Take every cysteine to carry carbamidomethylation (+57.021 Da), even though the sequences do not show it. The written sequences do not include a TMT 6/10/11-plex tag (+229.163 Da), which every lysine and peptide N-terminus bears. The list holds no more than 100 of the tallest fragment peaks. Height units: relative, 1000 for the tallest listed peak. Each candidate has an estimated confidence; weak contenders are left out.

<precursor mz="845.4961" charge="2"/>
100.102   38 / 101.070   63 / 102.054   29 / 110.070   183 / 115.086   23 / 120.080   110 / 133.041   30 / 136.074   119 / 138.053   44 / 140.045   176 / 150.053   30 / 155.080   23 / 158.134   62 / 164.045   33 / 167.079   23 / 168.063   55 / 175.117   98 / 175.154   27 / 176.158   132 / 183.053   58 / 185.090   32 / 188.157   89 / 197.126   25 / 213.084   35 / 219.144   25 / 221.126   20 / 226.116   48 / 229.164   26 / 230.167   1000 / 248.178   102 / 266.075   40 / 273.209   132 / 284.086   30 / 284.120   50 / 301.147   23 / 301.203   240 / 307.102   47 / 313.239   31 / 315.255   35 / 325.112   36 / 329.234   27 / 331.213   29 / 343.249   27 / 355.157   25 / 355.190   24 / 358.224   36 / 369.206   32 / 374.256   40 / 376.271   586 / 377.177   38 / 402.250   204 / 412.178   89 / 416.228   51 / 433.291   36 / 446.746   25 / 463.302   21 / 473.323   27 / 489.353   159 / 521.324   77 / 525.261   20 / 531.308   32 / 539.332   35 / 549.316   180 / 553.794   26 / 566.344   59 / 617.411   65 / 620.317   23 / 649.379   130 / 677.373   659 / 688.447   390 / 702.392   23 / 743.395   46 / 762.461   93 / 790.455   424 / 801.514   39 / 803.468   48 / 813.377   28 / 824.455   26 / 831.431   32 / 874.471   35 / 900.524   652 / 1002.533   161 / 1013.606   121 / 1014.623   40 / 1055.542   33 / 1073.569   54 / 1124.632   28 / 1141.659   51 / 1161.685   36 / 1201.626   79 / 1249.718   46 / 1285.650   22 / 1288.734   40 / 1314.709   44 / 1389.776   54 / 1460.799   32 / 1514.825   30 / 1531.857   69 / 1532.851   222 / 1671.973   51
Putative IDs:
1) ATFQLPDAQIK (99%)
Chemical formula: C72[13C]8H130N16[15N]2O21 | Precursor error: -5.4 ppm | Explained intensity: 67% | Backbone bonds with an ion: 10 of 10 | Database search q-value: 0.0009 | Measured neutral mass: 1688.978 Da | Termini: one end was not made by the enzyme
Interpreted peaks:
m/z 230.167: intact tag
m/z 677.373: b4
m/z 900.524: y6
m/z 376.271: y1
m/z 790.455: b5
m/z 688.447: y4
m/z 301.203: b1
m/z 402.250: b2
m/z 549.316: b3
m/z 1002.533: b7
m/z 489.353: y2
m/z 273.209: a1
m/z 649.379: a4
m/z 1013.606: y7
m/z 120.080: imm(F)
m/z 762.461: a5
m/z 412.178: int PDAQ
m/z 1201.626: b9
m/z 521.324: a3
m/z 617.411: y3
m/z 101.070: imm(Q)
m/z 1389.776: y10
m/z 1073.569: b8
m/z 1141.659: y8
m/z 284.120: int PDA
m/z 803.468: y5
m/z 1314.709: b10
m/z 374.256: a2
m/z 1288.734: y9
m/z 377.177: int TFQ
m/z 213.084: int PD
m/z 185.090: int PD-CO
m/z 531.308: b3-H2O
m/z 1124.632: y8-NH3
m/z 525.261: int PDAQI

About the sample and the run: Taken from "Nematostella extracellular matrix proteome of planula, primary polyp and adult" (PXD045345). Organism(s): Nematostella vectensis. Sample conditions: material: decellularized mesoglea (extracellular matrix). Enzymatic digestion was performed using trypsin. MS instrument: Q Exactive.